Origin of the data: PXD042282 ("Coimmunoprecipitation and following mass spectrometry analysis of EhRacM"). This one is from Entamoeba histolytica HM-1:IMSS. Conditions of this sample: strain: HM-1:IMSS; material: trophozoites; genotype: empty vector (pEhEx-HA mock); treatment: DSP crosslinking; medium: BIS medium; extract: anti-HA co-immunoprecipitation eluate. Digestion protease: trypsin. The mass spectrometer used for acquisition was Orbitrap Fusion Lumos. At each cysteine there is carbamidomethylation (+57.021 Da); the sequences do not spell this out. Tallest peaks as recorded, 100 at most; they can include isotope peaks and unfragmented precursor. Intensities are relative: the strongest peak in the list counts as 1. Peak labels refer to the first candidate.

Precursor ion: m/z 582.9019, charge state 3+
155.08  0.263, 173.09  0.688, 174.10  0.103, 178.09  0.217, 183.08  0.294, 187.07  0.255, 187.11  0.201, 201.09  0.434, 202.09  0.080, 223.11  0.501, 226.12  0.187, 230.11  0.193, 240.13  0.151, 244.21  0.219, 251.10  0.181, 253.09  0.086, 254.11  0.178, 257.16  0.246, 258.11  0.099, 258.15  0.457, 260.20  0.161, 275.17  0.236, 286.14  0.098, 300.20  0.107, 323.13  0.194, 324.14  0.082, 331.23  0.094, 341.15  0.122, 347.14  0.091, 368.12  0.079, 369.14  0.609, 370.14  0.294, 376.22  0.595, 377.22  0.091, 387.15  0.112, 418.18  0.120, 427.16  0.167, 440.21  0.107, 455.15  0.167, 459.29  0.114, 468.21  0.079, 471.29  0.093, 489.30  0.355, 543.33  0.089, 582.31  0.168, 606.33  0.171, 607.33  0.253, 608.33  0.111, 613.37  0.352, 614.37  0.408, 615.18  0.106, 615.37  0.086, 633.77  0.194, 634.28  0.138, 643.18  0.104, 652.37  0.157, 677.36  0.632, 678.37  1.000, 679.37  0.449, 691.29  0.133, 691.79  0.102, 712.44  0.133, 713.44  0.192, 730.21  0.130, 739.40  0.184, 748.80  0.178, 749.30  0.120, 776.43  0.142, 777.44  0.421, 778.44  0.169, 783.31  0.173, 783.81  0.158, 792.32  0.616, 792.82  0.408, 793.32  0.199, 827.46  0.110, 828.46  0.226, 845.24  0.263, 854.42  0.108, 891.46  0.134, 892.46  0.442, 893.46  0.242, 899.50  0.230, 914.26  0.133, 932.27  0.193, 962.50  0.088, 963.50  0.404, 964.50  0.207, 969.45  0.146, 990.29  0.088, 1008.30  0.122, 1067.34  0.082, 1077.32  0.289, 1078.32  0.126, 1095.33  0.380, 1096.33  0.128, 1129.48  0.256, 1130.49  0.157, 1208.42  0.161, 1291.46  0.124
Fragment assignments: a2 at 223.11, b2 at 251.10, y2-H2O at 257.16, y2-NH3 at 258.15, y2 at 275.17, DDH internal at 368.12, y3 at 376.22, y3 isotope at 377.22, SDDH internal at 455.15, y4-H2O at 471.29, y4 at 489.30, y10++ at 633.77, y10++ isotope at 634.28, y5 at 652.37, y11++ at 691.29, y11++ isotope at 691.79, y6 at 739.40, y12++ at 748.80, y12++ isotope at 749.30, y13-H2O++ at 783.31, y13-H2O++ isotope at 783.81, y13++ at 792.32, y13++ isotope at 792.82, y13++ 2nd isotope at 793.32, y7 at 854.42, y8 at 969.45, b8-H2O at 990.29, b8 at 1008.30, a9 at 1067.34, b9-H2O at 1077.32, b9-H2O isotope at 1078.32, b9 at 1095.33, b9 isotope at 1096.33, y9 at 1129.48, y9 isotope at 1130.49
Putative peptide: YSDDHCDDSYLTQK
Reliability: very strong
Mods: only the fixed ones
Chemical formula: C72H103N19O30S
Calculated monoisotopic mass: 1745.6839 Da
Protein's organism: Entamoeba histolytica
Measured neutral mass: 1745.684 Da
Likely interfering peptide: EAADVAM(+15.99)QAIK (2+, m/z 581.79): b2 at 201.09, y2 at 260.20, y3 at 331.23, b4 at 387.15, y4 at 459.29, y5 at 606.33, y6 at 677.36, y7 at 776.43, y8 at 891.46, y9 at 962.50